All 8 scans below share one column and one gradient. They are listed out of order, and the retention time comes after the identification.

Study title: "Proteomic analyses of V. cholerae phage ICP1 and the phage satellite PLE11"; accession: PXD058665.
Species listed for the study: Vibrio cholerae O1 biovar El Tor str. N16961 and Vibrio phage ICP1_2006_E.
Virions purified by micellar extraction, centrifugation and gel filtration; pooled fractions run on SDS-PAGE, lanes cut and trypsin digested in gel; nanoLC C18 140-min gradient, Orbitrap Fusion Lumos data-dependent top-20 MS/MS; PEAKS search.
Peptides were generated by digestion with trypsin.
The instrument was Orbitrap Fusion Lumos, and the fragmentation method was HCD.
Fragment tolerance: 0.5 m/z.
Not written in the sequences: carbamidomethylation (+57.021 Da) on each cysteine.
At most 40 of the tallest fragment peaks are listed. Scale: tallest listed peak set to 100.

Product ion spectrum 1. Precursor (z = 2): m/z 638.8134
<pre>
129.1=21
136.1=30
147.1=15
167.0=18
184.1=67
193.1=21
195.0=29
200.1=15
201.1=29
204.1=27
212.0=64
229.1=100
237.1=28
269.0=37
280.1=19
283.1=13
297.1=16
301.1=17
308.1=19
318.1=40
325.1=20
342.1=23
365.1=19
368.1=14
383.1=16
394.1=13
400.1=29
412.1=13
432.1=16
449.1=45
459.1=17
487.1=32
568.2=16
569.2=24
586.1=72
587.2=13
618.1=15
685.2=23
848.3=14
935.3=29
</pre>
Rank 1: NNLSYVHMNGK
Estimated probability: 99%
Fragment annotation: y1-H2O (129.1), imm Y (136.1), y1 (147.1), a2 (201.1), y2 (204.1), b2-NH3 (212.0), b2 (229.1), y3-NH3 (301.1), y3 (318.1), b3-NH3 (325.1), b3 (342.1), b4-NH3 (412.1), y4-NH3 (432.1), y4 (449.1), y5-NH3 (569.2), y5 (586.1), y5 isotope (587.2), y6 (685.2), y7 (848.3), y8 (935.3)
RT: 45.6 min

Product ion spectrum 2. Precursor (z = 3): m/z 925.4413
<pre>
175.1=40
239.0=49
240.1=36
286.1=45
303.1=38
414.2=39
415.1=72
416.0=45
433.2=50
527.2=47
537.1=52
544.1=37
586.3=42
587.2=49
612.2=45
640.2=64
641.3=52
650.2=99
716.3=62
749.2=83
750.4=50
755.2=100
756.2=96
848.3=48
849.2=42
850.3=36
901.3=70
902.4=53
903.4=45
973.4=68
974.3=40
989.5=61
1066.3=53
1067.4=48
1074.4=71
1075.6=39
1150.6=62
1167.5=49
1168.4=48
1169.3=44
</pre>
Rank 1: RQEIIDSM[+15.9949]GENNGFTSMVVLCTTR
Estimated probability: 90%
Alternative assignments: RQEIIDSMGENNGFTSM[+15.9949]VVLCTTR 5%
Positional isomers that this scan does not fully resolve.
Fragment annotation for the leading candidate: y1 (175.1), b3 (414.2), b4 (527.2), y4 (537.1), b5 (640.2), y5 (650.2), y6 (749.2), y6 isotope (750.4), b6 (755.2), y7 (848.3), b8 (989.5), y9 (1066.3), y10 (1167.5)
RT: 104.3 min

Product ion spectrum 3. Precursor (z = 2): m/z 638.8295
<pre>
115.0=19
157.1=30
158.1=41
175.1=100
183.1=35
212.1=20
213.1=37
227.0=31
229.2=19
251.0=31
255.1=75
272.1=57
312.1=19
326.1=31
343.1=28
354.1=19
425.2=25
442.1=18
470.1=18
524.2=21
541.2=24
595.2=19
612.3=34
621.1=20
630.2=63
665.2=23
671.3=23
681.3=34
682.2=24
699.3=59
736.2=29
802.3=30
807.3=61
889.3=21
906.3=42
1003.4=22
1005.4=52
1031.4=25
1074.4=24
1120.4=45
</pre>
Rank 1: RDVVAASMSNAR
Estimated probability: 99%
Fragment annotation: y1-H2O (157.1), y1 (175.1), b2-NH3 (255.1), b2 (272.1), a3 or y3-NH3 (343.1), b3-NH3 (354.1), a4 (442.1), b4 (470.1), b5-NH3 (524.2), b5 (541.2), b6-NH3 (595.2), b6 (612.3), p-H2O++ (630.2), y6 (665.2), a7 (671.3), b7-H2O (681.3), b7 (699.3), y7 (736.2), a8 (802.3), y8 (807.3), y9-NH3 or a9 (889.3), y9 (906.3), a10 (1003.4), y10 (1005.4), b10 (1031.4), a11 (1074.4), y11 (1120.4)
RT: 38.9 min

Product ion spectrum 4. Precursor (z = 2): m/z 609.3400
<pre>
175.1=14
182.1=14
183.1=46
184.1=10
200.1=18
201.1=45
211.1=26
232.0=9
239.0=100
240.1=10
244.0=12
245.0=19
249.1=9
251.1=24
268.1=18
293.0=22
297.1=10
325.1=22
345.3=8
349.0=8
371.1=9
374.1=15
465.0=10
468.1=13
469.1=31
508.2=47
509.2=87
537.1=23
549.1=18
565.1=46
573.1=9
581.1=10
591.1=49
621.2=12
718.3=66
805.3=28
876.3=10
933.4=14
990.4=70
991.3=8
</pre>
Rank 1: QVGGASPIYLGR
Estimated probability: 99%
Fragment annotation: y1 (175.1), a2 (200.1), b2-NH3 (211.1), y2 (232.0), b3-NH3 (268.1), b4-NH3 (325.1), y4 (508.2), y5 (621.2), y6 (718.3), y7 (805.3), y8 (876.3), y9 (933.4), y10 (990.4), y10 isotope (991.3)
RT: 59.2 min

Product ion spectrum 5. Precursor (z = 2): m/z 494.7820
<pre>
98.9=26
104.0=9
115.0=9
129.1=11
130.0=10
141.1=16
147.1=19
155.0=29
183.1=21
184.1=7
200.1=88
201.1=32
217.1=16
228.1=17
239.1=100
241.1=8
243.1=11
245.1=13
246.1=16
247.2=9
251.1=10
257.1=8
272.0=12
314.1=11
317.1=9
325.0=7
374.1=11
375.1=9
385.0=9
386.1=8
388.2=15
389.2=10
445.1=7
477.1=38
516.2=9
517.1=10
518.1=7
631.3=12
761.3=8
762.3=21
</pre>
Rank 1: NIMLEAAVK
Estimated probability: 99%
Fragment annotation: imm M (104.0), y1-H2O (129.1), y1 (147.1), a2 (200.1), b2 (228.1), y2 (246.1), y3 (317.1), y4 (388.2), y7 (761.3)
RT: 59.4 min

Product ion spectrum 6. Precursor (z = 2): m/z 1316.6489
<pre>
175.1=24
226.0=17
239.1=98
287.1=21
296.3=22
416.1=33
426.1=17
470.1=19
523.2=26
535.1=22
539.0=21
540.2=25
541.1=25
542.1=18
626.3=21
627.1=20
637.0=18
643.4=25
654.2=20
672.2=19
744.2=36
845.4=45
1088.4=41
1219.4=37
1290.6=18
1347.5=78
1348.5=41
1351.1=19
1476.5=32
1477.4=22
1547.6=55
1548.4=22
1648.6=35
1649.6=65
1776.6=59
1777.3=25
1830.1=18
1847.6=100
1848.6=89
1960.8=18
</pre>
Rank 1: NANDGISIAQTAEGAMNETTNILQR
Estimated probability: 98%
Fragment annotation: y1 (175.1), y3 (416.1), b7-H2O (654.2), b7 (672.2), y6 (744.2), y7 (845.4), y9 (1088.4), y10 (1219.4), y11 (1290.6), y12 (1347.5), y12 isotope (1348.5), y13 (1476.5), y13 isotope (1477.4), y14 (1547.6), y14 isotope (1548.4), y15 (1648.6), y16 (1776.6), y17 (1847.6), y17 isotope (1848.6), y18 (1960.8)
RT: 109.7 min

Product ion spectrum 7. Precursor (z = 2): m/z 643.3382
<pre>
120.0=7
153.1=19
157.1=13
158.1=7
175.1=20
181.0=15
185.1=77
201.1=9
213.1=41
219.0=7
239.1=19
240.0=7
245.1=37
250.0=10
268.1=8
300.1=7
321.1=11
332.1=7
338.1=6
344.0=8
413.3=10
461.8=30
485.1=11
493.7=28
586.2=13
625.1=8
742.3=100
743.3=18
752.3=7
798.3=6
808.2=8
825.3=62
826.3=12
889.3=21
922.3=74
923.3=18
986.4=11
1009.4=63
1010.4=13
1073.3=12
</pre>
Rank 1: VLSPM[+15.9949]VGTFYR
Estimated probability: 99%
Fragment annotation: imm F (120.0), y1-H2O (157.1), y1 (175.1), a2 (185.1), b2 (213.1), b3 (300.1), y2-NH3 (321.1), y2 (338.1), y3 (485.1), y8++ (493.7), y4 (586.2), y6 (742.3), y6 isotope (743.3), y7 (889.3), y8 (986.4), y9 (1073.3)
RT: 65.6 min

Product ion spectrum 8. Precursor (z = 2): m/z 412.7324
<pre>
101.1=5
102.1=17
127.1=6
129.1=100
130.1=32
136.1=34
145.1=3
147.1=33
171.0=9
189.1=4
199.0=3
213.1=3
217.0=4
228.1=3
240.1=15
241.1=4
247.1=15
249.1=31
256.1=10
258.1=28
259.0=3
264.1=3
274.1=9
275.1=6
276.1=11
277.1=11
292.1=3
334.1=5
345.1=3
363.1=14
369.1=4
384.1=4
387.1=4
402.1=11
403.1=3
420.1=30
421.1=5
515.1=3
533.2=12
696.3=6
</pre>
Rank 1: KYIGSEK
Estimated probability: 99%
Fragment annotation: a1 (101.1), y1-H2O (129.1), imm Y (136.1), y1 (147.1), y2-H2O or y5-H2O++ (258.1), a2 (264.1), b2-H2O (274.1), y2 (276.1), b2 (292.1), y3-H2O (345.1), y3 (363.1), b3-H2O (387.1), y4-H2O (402.1), y4 (420.1), y4 isotope (421.1), y5-H2O (515.1), y5 (533.2), y6 (696.3)
RT: 27.1 min